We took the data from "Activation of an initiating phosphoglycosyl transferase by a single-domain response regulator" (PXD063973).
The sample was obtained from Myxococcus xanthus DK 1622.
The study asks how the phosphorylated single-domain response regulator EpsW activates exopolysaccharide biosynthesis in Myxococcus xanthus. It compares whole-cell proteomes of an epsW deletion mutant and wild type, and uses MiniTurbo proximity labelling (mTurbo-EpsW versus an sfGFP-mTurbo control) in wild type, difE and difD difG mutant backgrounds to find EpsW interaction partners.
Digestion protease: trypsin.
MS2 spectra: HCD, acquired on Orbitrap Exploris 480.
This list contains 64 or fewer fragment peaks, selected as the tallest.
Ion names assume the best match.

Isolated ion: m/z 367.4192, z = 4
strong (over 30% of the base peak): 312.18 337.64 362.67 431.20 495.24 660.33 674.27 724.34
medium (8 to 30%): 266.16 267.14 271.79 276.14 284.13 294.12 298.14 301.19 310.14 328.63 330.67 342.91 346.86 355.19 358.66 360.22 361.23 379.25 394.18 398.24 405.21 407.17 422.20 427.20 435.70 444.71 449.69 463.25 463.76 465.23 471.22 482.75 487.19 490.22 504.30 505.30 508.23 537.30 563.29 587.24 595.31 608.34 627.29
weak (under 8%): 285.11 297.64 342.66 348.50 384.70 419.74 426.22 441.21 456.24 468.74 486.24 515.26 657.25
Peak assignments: 312.18 -> y2 +HR; 427.20 -> y3 +D; 587.24 -> y4 +C[Carbamidomethyl]; 294.12 -> y4(2+); 674.27 -> y5 +S; 337.64 -> y5(2+); 394.18 -> y6(2+) +L; 444.71 -> y7(2+) +T; 276.14 -> b2 +KM[Oxidation]; 407.17 -> b3 +M; 508.23 -> b4 +T; 657.25 -> y5-NH3; 328.63 -> y5-H2O(2+); 435.70 -> y7-H2O(2+); 471.22 -> y8-H2O(2+); 490.22 -> b4-H2O; 515.26 -> b5-CH4SO
Candidates:
1) KM[Oxidation]MTATLSC[Carbamidomethyl]DHR (0.80)
2) KMM[Oxidation]TATLSC[Carbamidomethyl]DHR (0.15)
Protein's organism: Myxococcus xanthus | Precursor neutral mass: 1465.648 Da